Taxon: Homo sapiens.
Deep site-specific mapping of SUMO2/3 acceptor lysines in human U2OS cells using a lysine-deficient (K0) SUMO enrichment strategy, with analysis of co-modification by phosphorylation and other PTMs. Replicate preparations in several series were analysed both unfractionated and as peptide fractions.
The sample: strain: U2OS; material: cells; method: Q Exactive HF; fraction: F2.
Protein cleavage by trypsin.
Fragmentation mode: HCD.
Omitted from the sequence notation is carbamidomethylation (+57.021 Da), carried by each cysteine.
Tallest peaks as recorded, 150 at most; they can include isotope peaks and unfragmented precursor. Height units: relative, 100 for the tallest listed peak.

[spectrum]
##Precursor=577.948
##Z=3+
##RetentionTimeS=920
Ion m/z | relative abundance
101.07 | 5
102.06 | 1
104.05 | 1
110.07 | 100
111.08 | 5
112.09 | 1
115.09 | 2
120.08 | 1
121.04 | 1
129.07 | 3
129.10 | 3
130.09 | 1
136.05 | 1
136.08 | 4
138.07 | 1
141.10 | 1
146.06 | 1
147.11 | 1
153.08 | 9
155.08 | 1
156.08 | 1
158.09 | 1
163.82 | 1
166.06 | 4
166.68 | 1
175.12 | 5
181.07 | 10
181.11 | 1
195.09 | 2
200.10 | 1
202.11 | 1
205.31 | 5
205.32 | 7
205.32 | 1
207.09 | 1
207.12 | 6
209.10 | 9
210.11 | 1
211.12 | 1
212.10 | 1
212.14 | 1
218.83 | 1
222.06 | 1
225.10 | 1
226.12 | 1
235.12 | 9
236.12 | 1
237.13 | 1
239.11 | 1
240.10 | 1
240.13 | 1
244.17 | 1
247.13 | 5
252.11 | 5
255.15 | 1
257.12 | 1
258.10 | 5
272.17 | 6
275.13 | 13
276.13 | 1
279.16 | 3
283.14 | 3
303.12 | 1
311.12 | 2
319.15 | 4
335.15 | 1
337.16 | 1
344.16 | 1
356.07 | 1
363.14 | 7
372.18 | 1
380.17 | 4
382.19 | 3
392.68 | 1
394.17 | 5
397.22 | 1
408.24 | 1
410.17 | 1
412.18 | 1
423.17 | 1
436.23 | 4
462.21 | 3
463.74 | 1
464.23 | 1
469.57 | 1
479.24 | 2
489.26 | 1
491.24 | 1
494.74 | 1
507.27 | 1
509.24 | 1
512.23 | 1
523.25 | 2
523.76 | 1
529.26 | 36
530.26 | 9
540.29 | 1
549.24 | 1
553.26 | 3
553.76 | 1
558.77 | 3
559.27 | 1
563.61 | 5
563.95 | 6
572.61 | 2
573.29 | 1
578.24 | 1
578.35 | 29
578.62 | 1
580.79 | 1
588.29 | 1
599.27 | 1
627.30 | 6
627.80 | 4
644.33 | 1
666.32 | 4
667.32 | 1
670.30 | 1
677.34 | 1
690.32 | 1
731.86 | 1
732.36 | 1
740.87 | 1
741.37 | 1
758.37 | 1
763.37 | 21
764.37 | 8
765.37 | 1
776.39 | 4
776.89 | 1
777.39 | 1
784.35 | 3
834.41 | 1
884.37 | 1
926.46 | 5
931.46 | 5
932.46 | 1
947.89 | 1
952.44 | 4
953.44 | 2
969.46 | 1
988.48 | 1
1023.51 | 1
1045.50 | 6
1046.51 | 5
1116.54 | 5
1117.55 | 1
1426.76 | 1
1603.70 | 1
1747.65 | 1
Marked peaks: 175.12 = y1 +R, 272.17 = y2 +P, 529.26 = y4 +PC, 666.32 = y5 +H, 763.37 = y6 +P, 382.19 = y6^2, 834.41 = y7 +A, 931.46 = y8 +P, 988.48 = y9 +G, 494.74 = y9^2, 1045.50 = y10 +G, 523.25 = y10^2, 1116.54 = y11 +A, 558.77 = y11^2, 627.30 = y12^2 +H, 740.87 = y14^2 +QV, 776.39 = y15^2 +A, 181.07 = b1 +(carb)-H, 252.11 = b2 +A, 380.17 = b3 +Q, 479.24 = b4 +V, 969.46 = b10, 158.09 = y1-NH3, 255.15 = y2-NH3, 512.23 = y4-NH3, 363.14 = b3-NH3, 462.21 = b4-NH3, 599.27 = b5-NH3, 670.30 = b6-NH3, 784.35 = b8-NH3, 392.68 = b8-NH3^2, 952.44 = b10-NH3, 153.08 = a1, 129.07 = internal AG, 155.08 = internal GP, 181.11 = internal HA-CO, 200.10 = internal AQ, 207.12 = internal PH-CO, 209.10 = internal HA, 212.10 = internal GGP, 226.12 = internal GPA, 235.12 = internal PH, 237.13 = internal VH, 283.14 = internal AGGP, 436.23 = internal AQVH, 101.07 = imm. Q, 110.07 = imm. H, 112.09 = imm. R-NH3, 111.08 = imm. H 13C, 210.11 = internal HA 13C, 236.12 = internal PH 13C, 523.76 = y10^2 13C, 530.26 = y4 13C, 559.27 = y11^2 13C, 627.80 = y12^2 13C, 667.32 = y5 13C, 741.37 = y14^2 13C, 764.37 = y6 13C, 765.37 = y6 13C2, 776.89 = y15^2 13C, 777.39 = y15^2 13C2, 932.46 = y8 13C, 953.44 = b10-NH3 13C, 1046.51 = y10 13C, 1117.55 = y11 13C
Proposed peptide: (carb)-HAQVHAGGPAPHPCPR (confidence 99%)
Molecular formula: C73H110N28O20S; Calculated monoisotopic mass: 1730.8172 Da; Cleavages seen: 14 of 15; Protein match: Zinc finger protein 579 (ZNF579, Q8NAF0); Residues: 430-445; Residues the ladder does not order: P13-C14